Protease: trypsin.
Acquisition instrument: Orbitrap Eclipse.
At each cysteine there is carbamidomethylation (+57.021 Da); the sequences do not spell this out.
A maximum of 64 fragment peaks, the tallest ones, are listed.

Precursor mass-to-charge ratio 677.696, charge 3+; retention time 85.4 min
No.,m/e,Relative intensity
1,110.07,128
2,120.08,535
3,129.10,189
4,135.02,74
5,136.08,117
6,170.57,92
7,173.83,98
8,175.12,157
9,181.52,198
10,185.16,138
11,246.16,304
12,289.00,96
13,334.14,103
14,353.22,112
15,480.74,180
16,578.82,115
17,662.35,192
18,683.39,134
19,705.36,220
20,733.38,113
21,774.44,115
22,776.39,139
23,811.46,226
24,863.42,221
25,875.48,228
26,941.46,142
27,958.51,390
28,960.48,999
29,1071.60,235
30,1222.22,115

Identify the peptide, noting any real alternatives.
{"LFHSVVQFLPSASLSGDAR": 0.99}

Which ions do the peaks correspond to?
y1 = 175.12 | y2 = 246.16 | y7 = 705.36 | y8 = 776.39 | y9 = 863.42 | y10 = 960.48 | y10 2+ = 480.74 | b6 = 683.39 | b7 = 811.46 | b8 = 958.51 | b9 = 1071.60 | H immonium = 110.07 | F immonium = 120.08

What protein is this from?
Nucleolar 12, 25 kDa protein (TGME49_216435, A0A125YYC6), residues 178 to 196.